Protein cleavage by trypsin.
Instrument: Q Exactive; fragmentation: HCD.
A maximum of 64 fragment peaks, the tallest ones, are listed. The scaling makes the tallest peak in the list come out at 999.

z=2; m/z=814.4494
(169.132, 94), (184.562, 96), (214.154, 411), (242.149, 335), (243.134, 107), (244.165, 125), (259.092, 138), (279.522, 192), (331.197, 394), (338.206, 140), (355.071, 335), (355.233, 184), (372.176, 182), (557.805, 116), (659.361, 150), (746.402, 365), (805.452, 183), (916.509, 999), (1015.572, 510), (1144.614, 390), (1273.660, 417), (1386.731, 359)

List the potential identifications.
QLLEEVGLSSAGISPK
ID confidence: secure

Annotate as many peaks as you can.
y2 (244.165) | y3 (331.197) | y8 (746.402) | y10 (916.509) | y11 (1015.572) | y12 (1144.614) | y13 (1273.660) | y14 (1386.731) | b2 (242.149) | b3 (355.233) | b3-NH3 (338.206) | a2 (214.154) | internal-LE (243.134) | internal-EE (259.092) | internal-LEE (372.176)

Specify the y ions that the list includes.
y2, y3, y8, y10, y11, y12, y13 and y14.

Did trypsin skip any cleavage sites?
No, none.